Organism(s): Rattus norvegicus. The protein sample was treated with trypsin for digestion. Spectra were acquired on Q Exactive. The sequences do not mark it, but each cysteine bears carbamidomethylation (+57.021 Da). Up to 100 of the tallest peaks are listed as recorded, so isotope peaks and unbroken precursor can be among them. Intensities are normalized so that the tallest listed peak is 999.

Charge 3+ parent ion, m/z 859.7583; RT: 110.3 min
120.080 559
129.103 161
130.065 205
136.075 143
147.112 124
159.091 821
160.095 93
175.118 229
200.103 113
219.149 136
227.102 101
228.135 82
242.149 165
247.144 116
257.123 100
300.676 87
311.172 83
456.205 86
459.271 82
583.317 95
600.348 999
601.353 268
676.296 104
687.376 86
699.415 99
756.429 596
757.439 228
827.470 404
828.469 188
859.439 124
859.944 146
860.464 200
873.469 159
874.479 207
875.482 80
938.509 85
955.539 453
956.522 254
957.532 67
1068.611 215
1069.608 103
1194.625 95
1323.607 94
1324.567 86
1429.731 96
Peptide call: VFNDAEGTDINFWIQAGVPGASLR, 0.90
PTMs: none
Chemical formula: C116H173N31O36
Calculated monoisotopic mass: 2576.2660 Da
Intensity explained: 72%
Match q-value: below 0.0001
Protein: Carboxypeptidase Q (Cpq, Q6IRK9)
Residues: 400-423
Interpreted peaks:
175.118: y1+ +R
600.348: y6+
300.676: y6++
699.415: y7+ +V
756.429: y8+ +G
827.470: y9+ +A
955.539: y10+ +Q
1068.611: y11+ +I
247.144: b2+ +VF
676.296: b6+
1323.607: b12+
583.317: y6-NH3+
938.509: y10-NH3+
219.149: a2+
200.103: internal QA
228.135: internal IN
242.149: internal IQ
257.123: internal QAG
311.172: internal GVPG
120.080: F immonium
159.091: W immonium
160.095: W immonium 13C
601.353: y6+ 13C
757.439: y8+ 13C
828.469: y9+ 13C
1069.608: y11+ 13C